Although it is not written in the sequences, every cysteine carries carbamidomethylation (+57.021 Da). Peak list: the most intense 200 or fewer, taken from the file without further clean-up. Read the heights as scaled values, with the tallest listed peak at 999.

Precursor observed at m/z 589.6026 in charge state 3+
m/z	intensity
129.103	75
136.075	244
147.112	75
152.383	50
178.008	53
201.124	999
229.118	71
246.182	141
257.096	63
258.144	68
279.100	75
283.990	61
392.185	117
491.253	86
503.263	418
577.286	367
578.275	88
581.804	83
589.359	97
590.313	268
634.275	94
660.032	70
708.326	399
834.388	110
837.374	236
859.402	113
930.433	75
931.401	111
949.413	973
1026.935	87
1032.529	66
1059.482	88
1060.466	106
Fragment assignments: 129.10 (y1-H2O) | 147.11 (y1) | 246.18 (y2) | 503.26 (b4) | 577.29 (y5) | 708.33 (y6) | 837.37 (y7) | 859.40 (b8) | 930.43 (b9) | 1059.48 (b10)
Call: KQM[+15.9949]VPSDGAEMSEDVK (90%)
Calculated monoisotopic mass: 1765.7863 Da
Precursor error: -0.2 ppm
Bond coverage: 7 of 15
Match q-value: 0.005
Organism: Trichoplusia ni
Observed mass: 1765.786 Da
Stretches of unproven order: K1-V4, P5-G8, S12-D14

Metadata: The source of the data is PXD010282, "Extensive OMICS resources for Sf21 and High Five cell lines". The study covers Spodoptera frugiperda and Trichoplusia ni. Recorded for this sample: strain: High Five; material: cells; extract: tryptic peptides, high pH reversed-phase prefractionated; method: MaxQuant Andromeda peak list, HCD FTMS. Protein digestion was performed with trypsin. Note that fragments of known charge are reported as if singly charged.